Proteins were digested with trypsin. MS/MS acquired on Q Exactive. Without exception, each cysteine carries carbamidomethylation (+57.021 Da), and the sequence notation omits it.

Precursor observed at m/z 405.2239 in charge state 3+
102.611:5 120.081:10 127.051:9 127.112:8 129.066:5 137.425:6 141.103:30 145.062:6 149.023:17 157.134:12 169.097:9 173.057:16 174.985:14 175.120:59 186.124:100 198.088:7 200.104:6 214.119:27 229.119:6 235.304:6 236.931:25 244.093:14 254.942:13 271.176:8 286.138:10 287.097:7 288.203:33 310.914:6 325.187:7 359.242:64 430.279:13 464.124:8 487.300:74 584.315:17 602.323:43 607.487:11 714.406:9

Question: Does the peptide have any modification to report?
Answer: No, nothing to report.

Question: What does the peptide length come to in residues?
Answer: It contains 12 residues.

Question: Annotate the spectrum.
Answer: 175.12 (y1); 288.20 (y2); 359.24 (y3); 430.28 (y4); 487.30 (y5); 602.32 (y6); 214.12 (b2); 271.18 (y2-NH3); 584.32 (y6-H2O); 186.12 (a2); 129.07 (internal-GA); 145.06 (internal-DG-CO); 173.06 (internal-DG); 200.10 (internal-GAA); 229.12 (internal-ID); 244.09 (internal-DGA); 286.14 (internal-IDG)

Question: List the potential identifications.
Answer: NVIDGIDGAAIR
Assignment confidence: high, 99%

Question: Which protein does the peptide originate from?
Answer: Motility protein A (HMPREF9195_01565, A0AA87NL93, Treponema medium), residues 113 to 124.

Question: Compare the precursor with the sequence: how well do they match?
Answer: Against the calculated m/z of 405.2227, the error is +3.0 ppm.

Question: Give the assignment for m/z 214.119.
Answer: At m/z 214.119: b2, corresponding to the first 2 residues (NV), charge 1+.

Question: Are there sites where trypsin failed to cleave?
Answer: No missed sites.